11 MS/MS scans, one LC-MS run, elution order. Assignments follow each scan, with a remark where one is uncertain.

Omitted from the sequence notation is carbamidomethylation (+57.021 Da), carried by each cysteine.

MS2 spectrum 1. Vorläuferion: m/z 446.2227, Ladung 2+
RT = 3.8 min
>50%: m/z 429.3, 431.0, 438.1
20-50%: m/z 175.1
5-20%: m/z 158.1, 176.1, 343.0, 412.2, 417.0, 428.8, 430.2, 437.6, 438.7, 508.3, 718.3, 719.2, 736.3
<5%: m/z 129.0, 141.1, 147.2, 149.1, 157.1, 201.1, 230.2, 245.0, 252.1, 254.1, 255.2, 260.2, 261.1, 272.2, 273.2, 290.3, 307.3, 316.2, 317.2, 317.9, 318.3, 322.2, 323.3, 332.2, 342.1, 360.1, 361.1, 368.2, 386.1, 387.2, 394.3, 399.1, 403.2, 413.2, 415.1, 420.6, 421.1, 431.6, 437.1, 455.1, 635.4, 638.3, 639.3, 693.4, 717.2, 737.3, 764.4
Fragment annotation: {"y1": 175.1, "y2": 290.3, "y5": 638.3, "b2": 254.1, "b4": 455.1, "y1-H2O": 157.1, "y1-NH3": 158.1, "y6-NH3": 718.3, "y6-NH3 iso1": 719.2}
Peptide matches:
* RPSNFDR, 60%

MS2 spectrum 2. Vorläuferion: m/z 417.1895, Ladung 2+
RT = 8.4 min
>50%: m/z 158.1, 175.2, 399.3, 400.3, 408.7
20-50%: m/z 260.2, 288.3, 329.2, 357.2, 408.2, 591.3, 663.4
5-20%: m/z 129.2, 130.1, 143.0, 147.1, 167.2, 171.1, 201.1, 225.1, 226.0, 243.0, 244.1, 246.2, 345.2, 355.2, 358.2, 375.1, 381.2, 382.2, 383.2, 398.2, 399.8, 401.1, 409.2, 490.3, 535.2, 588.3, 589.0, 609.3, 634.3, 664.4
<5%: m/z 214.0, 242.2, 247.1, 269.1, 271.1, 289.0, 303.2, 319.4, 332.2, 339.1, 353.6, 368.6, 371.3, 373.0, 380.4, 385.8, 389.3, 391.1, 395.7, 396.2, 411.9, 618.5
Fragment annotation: none made
Peptide matches: not identified

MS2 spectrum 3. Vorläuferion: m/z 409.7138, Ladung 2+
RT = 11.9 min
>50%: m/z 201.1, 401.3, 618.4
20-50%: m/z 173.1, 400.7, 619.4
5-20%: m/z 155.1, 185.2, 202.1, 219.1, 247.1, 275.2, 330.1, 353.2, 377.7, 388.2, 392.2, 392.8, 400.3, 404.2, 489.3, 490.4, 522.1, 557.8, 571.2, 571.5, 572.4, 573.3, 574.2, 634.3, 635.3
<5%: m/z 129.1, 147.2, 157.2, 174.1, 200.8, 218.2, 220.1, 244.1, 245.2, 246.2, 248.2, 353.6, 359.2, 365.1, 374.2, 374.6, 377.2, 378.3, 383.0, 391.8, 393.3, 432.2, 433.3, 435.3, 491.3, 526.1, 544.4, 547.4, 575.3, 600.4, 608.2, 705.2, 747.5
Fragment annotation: {"y1": 147.2, "y2": 218.2, "y3": 275.2, "y4": 388.2, "y5": 489.3, "y6": 618.4, "b2": 201.1, "b3": 330.1, "y1-H2O": 129.1, "y6-H2O": 600.4, "a2": 173.1, "precursor-H2O²⁺": 400.7, "y6 iso1": 619.4}
Peptide matches:
* AEETIGAK, 98%
Modifications: none
Formula: C34H59N9O14
Error: -6.2 ppm
Species: Prymnesium parvum

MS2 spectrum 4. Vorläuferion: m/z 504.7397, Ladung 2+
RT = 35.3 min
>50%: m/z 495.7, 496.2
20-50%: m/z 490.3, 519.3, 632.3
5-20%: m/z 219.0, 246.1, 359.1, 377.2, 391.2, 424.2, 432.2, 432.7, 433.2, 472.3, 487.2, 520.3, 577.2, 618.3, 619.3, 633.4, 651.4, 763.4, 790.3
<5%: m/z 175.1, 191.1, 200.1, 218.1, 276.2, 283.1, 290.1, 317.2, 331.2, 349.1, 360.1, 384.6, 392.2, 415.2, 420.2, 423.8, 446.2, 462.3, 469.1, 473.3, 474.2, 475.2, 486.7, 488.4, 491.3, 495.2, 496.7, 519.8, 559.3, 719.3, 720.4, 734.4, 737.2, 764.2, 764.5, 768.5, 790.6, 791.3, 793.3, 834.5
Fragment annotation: {"y1": 175.1, "y4": 432.2, "y6": 632.3, "b2": 219.0, "b4": 377.2, "b6": 577.2, "b9": 834.5, "y4-NH3": 415.2, "b4-H2O": 359.1, "a2": 191.1, "a5": 420.2, "precursor-H2O²⁺": 495.7, "b4-H2O iso1": 360.1, "y6 iso1": 633.4}
Peptide matches:
* M(+15.99)AGTAEGVTR, 45%

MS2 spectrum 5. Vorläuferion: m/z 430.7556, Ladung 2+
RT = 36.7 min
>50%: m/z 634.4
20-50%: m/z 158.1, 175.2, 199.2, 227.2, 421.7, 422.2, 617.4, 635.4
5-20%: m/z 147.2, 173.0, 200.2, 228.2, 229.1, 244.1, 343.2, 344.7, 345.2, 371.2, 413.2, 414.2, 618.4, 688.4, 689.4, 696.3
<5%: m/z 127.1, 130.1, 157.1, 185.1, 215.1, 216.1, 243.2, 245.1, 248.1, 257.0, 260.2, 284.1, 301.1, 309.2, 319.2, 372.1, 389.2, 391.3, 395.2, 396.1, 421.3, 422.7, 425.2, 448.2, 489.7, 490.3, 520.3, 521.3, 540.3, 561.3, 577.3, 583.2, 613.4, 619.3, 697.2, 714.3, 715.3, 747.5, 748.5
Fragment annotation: {"y1": 147.2, "y2": 248.1, "y4": 490.3, "y6": 634.4, "y7": 747.5, "b2": 227.2, "b4": 371.2, "b7": 714.3, "y1-NH3": 130.1, "y6-NH3": 617.4, "b7-H2O": 696.3, "a2": 199.2, "precursor-H2O²⁺": 421.7, "b4 iso1": 372.1, "y6 iso1": 635.4, "y7 iso1": 748.5}
Peptide matches:
* IIGSIETK, 80%

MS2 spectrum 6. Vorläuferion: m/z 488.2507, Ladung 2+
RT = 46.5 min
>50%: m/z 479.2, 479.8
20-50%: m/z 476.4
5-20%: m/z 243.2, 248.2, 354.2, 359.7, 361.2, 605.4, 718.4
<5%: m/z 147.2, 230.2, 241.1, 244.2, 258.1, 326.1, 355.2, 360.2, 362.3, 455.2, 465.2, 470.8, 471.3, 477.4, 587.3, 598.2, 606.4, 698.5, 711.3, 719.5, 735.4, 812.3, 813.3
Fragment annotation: {"y1": 147.2, "y3": 361.2, "y4": 476.4, "y5": 605.4, "y6": 718.4, "y6²⁺": 359.7, "b2": 258.1, "b2-NH3": 241.1, "b3-NH3": 354.2, "b5-NH3": 598.2, "b7-NH3": 812.3, "a2": 230.2, "precursor-H2O²⁺": 479.2, "b3-NH3 iso1": 355.2, "y3 iso1": 362.3, "y4 iso1": 477.4, "y5 iso1": 606.4, "y6 iso1": 719.5, "b7-NH3 iso1": 813.3}
Peptide matches:
* KELEDVDK, 35%
* KLEEDVDK, 30%

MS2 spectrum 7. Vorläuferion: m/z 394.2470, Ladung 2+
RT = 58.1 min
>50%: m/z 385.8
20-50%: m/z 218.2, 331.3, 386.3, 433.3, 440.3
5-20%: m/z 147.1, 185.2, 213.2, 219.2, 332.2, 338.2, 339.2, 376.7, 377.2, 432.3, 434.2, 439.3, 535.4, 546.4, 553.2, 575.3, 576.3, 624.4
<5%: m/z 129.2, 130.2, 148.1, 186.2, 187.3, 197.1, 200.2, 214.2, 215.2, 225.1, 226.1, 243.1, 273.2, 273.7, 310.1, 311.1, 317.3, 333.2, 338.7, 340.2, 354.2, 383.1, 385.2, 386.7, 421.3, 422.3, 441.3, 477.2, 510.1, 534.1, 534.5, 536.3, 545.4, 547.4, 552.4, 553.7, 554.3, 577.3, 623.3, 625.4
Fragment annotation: {"y1": 147.1, "y2": 218.2, "y3": 331.3, "y4": 432.3, "y5": 545.4, "y1-NH3": 130.2, "b2-H2O": 225.1, "b3-H2O": 338.2, "b4-H2O": 439.3, "b5-H2O": 552.4, "a2": 215.2}
Peptide matches:
* ELLTLAK, 90%
Modifications: none
Formula: C36H66N8O11
Error: -7.2 ppm

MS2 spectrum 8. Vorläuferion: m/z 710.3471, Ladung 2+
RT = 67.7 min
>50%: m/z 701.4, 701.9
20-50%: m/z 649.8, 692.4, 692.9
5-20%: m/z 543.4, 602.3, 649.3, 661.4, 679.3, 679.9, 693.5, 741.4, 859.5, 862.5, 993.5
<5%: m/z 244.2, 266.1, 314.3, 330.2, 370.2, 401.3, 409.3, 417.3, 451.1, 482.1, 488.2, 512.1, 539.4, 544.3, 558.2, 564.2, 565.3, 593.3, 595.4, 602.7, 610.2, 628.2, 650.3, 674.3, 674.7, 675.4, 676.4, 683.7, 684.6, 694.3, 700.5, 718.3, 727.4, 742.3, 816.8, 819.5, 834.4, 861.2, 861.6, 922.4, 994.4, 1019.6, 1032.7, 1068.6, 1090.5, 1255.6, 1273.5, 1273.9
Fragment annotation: none made
Peptide matches: unassigned

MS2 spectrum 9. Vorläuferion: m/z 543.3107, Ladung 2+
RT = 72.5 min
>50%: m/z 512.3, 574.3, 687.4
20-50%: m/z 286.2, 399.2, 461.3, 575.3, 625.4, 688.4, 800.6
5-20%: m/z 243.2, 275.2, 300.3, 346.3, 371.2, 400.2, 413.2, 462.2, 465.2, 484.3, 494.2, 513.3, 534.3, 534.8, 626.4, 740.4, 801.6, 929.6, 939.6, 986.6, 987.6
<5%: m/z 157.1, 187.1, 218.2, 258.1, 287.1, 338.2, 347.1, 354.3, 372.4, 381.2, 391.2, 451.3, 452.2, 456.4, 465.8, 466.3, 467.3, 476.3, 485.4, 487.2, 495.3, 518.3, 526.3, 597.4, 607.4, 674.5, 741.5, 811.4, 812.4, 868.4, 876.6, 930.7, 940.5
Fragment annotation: {"y3": 391.2, "b9": 939.6, "b5-NH3": 494.2, "precursor-H2O²⁺": 534.3, "b5-NH3 iso1": 495.3, "b9 iso1": 940.5}
Peptide matches:
* GLVIQIADEK, 40%
* RVDAAARGAAK, 15%
* GVLIQIADEK, 5%

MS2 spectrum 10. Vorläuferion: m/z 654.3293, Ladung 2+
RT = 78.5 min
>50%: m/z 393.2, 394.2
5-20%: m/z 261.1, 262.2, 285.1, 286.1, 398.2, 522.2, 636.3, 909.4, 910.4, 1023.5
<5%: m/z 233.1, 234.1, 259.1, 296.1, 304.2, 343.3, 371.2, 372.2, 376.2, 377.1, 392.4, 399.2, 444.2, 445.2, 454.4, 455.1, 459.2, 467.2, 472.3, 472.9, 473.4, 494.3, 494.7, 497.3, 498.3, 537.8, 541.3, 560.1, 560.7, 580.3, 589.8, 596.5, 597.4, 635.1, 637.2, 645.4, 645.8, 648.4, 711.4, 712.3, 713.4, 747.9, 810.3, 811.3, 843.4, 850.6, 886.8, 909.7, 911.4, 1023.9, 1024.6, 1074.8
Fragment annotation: none made
Peptide matches: unassigned

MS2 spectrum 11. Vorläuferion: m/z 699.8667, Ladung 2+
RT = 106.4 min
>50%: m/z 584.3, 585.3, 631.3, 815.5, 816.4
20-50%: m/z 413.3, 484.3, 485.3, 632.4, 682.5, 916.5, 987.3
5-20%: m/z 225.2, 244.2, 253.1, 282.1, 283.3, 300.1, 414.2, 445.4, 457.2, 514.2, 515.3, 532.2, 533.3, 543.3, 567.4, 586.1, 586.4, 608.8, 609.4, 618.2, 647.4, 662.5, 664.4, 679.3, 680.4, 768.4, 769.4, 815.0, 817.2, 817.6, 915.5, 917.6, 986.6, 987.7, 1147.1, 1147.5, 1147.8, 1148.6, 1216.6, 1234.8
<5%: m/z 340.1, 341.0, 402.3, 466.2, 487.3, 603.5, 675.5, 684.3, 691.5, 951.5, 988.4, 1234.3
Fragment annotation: none made
Peptide matches: no reliable match

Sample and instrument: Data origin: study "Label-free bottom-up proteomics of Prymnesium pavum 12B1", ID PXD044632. Sample species: Prymnesium parvum. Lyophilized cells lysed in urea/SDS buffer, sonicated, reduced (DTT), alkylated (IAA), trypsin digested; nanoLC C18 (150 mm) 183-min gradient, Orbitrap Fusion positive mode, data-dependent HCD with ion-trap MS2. Sample conditions: strain: 12B1; material: lyophilized cell pellet; extract: tryptic peptides (urea/SDS lysate). Digestion was done with trypsin. Run on Orbitrap Fusion, fragmented with CID. MS2 resolution: low (0.5 m/z tolerance).